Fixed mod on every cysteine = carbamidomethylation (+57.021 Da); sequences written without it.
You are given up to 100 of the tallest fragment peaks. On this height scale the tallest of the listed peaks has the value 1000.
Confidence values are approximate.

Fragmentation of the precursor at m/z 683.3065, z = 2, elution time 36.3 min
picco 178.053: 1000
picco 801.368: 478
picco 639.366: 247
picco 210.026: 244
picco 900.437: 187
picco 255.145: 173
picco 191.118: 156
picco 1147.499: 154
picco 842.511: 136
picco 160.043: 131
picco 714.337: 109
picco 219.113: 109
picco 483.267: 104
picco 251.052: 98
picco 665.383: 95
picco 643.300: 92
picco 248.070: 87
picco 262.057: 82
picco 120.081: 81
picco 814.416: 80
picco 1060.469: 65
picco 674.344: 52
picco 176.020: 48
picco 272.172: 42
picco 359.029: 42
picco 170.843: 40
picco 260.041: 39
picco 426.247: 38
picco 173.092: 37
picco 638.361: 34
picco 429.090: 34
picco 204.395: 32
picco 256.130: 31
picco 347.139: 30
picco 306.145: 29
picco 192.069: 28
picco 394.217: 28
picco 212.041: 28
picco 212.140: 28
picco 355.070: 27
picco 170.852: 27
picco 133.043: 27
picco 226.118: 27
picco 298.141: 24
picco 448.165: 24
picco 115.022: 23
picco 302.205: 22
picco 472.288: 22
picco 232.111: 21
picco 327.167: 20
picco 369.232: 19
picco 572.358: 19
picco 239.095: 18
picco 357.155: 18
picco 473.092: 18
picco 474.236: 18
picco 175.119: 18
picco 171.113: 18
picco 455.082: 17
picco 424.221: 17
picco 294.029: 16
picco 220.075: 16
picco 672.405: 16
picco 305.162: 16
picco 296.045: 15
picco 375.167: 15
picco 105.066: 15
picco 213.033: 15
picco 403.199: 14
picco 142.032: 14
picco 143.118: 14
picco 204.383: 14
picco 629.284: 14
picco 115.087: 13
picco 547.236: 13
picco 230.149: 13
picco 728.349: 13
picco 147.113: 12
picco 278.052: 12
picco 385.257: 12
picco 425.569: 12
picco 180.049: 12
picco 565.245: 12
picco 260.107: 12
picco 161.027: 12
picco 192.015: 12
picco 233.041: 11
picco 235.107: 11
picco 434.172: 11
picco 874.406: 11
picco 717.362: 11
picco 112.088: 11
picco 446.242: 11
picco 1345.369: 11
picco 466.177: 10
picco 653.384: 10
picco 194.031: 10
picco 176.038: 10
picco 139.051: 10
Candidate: AFSCVSACGPRPG [0.99]
Mods: only the fixed ones
Theoretical neutral mass: 1364.5965 Da
Error: +1.4 ppm
Cleavages seen: 9 of 12
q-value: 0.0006
Neutral mass: 1364.598 Da
Termini: one end was not made by the enzyme
Matched peaks: 112.09 is imm. R-NH3 | 120.08 is imm. F | 133.04 is imm. C(cam) | 173.09 is y2 | 191.12 is a2 | 219.11 is b2 | 306.15 is b3 | 347.14 is int(SCV) | 426.25 is y4 | 434.17 is int(SCVS) | 448.17 is b4-H2O | 466.18 is b4 | 483.27 is y5 | 547.24 is b5-H2O | 565.25 is b5 | 643.30 is y6 | 714.34 is y7 | 801.37 is y8 | 900.44 is y9 | 1060.47 is y10 | 1147.50 is y11

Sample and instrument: Biological source: Homo sapiens. Sample details: strain: NB4; material: cells; genotype: BirA* ligase only (control); extract: neutravidin pulldown of biotinylated proteins; method: BioID, label-free DDA, Q Exactive HF-X. enzyme=trypsin. Which fragmentation method? HCD.